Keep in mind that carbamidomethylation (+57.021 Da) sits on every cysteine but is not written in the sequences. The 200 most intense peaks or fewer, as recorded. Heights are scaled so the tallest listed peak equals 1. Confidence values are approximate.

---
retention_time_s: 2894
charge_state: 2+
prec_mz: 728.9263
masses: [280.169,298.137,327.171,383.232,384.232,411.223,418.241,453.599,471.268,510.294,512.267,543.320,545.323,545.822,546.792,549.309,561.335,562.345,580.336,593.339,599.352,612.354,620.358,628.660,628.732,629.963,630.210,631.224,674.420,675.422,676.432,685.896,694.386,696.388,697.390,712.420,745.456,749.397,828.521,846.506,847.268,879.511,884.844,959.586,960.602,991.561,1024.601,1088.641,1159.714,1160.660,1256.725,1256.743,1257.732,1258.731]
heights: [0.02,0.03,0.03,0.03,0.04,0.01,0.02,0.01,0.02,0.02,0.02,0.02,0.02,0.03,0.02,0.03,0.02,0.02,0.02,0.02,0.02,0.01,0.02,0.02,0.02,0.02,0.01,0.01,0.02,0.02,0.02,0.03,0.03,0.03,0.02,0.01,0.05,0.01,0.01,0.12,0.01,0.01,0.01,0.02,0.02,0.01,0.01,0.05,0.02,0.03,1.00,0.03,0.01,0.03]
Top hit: SIPAEITALKGQTK, very high
Chemical formula: C64H113N17O21; Calculated mass: 1455.8297 Da; Share of listed intensity explained: 67%; Cleavages seen: 9 of 13; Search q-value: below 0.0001; Source protein: PrcB C-terminal (SAMN05444388_10351, A0A1M5KFK6); Protein's organism: Flavobacterium johnsoniae; Observed mass: 1455.838 Da; Order not shown by the fragments: S1-I2, G11-K14
Assignments: 280.169 [b3-H2O], 411.223 [IPAE internal], 543.320 [y5-H2O], 561.335 [y5], 580.336 [y11++], 620.358 [y12-NH3++], 674.420 [y6], 675.422 [y6 M+1], 694.386 [b7-H2O], 745.456 [y7], 846.506 [y8], 959.586 [y9], 1024.601 [b10], 1088.641 [y10], 1256.725 [y12], 1257.732 [y12 M+1]

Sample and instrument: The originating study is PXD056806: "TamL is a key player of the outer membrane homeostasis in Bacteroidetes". Organism of origin: Flavobacterium johnsoniae. The sample: medium: CYE medium. The protease here was trypsin. The instrument used was timsTOF Pro.